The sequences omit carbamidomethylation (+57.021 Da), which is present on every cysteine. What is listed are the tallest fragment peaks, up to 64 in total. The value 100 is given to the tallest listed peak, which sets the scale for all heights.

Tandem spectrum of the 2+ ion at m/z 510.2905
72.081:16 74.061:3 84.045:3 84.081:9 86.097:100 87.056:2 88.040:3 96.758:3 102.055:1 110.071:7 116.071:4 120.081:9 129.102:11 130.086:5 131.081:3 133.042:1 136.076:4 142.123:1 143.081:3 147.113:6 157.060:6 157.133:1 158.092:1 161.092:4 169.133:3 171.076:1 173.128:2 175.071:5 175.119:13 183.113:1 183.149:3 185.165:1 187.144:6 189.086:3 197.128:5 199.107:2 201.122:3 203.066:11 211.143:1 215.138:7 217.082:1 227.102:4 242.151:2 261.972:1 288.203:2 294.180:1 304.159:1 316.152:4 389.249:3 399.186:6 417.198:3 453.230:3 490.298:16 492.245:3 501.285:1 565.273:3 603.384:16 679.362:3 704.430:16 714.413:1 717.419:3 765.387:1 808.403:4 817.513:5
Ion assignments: 175.12 y1 +R | 288.20 y2 +I | 389.25 y3 +T | 490.30 y4 +T | 603.38 y5 +I | 704.43 y6 +T | 817.51 y7 +L | 203.07 b2 +SD | 316.15 b3 +L | 417.20 b4 +T | 158.09 y1-NH3 | 399.19 b4-H2O | 175.07 a2 | 501.29 precursor-H2O(2+) | 187.14 internal LT-CO | 197.13 internal LT-H2O | 215.14 internal LT | 74.06 T immonium | 86.10 L/I immonium | 88.04 D immonium
Candidate: SDLTITTIR (confidence 0.99)
Formula: C43H78N12O16
Monoisotopic mass: 1018.5659 Da
Explained intensity: 60%
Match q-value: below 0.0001
Neutral mass: 1018.566 Da
Order not shown by the fragments: S1-D2

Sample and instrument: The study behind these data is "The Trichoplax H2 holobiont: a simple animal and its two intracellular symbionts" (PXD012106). The sample was prepared from Trichoplax sp. H2. The sample: material: whole animals. Digestion was done with trypsin. Fragmentation: HCD; instrument: Q Exactive.